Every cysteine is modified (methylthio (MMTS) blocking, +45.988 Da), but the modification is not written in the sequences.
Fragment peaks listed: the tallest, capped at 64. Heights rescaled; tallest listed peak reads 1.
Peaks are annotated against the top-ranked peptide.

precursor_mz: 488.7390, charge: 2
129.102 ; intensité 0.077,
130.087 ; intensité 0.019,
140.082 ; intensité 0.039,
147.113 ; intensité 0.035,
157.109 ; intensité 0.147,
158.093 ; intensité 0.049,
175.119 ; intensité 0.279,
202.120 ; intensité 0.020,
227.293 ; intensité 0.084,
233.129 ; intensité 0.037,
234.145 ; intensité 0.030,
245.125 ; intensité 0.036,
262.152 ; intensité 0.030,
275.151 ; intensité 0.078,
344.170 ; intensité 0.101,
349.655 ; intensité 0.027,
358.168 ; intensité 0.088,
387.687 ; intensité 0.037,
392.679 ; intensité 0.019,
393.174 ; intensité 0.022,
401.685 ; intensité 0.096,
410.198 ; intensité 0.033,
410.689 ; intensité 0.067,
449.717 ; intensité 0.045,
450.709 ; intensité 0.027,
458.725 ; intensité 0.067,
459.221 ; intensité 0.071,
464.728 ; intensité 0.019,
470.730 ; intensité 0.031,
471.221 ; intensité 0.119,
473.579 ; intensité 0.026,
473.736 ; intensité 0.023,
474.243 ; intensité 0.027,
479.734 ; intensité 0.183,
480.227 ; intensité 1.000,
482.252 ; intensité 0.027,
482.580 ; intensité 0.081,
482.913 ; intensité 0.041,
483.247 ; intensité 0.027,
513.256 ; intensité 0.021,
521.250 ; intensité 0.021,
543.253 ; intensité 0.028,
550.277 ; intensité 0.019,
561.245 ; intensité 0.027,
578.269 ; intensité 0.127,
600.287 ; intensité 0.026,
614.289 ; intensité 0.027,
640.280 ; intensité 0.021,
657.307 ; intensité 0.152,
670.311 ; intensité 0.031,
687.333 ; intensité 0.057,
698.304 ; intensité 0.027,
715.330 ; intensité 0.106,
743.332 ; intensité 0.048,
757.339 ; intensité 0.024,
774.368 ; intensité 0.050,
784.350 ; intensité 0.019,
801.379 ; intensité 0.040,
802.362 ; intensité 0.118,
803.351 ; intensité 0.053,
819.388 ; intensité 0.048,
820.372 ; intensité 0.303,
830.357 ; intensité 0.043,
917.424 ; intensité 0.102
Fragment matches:
* 175.12 = y1
* 262.15 = y2
* 513.26 = y5
* 600.29 = y6
* 657.31 = y7
* 820.37 = y8
* 410.69 = y8^2
* 521.25 = b5
* 578.27 = b6
* 715.33 = b7
* 358.17 = b7^2
* 802.36 = b8
* 401.69 = b8^2
* 157.11 = y1-18
* 158.09 = y1-17
* 245.13 = y2-17
* 640.28 = y7-17
* 803.35 = y8-17
* 561.25 = b6-17
* 698.30 = b7-17
* 349.66 = b7-17^2
* 784.35 = b8-18
* 392.68 = b8-18^2
* 393.17 = b8-17^2
* 550.28 = a6
* 687.33 = a7
* 774.37 = a8
* 479.73 = p-18^2
* 480.23 = p-17^2
Sequence: RYGSGGHSR
Reliability: 99%
Chemical formula: C39H61N17O13
Theoretical neutral mass: 975.4635 Da
Error: -0.0 ppm
Share of listed intensity explained: 66%
Neutral mass: 975.463 Da

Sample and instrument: Derived from Arabidopsis thaliana. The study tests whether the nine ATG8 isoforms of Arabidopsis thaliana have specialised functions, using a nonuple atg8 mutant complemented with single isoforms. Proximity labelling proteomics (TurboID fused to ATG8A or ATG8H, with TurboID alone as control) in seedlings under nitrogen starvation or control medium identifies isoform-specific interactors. Sample details: strain: Col-0; material: seedlings, 7-day-old; extract: streptavidin pull-down of biotinylated proteins, on-bead trypsin digest. Cleaved with trypsin. MS2 spectra: HCD, acquired on Orbitrap Exploris 480.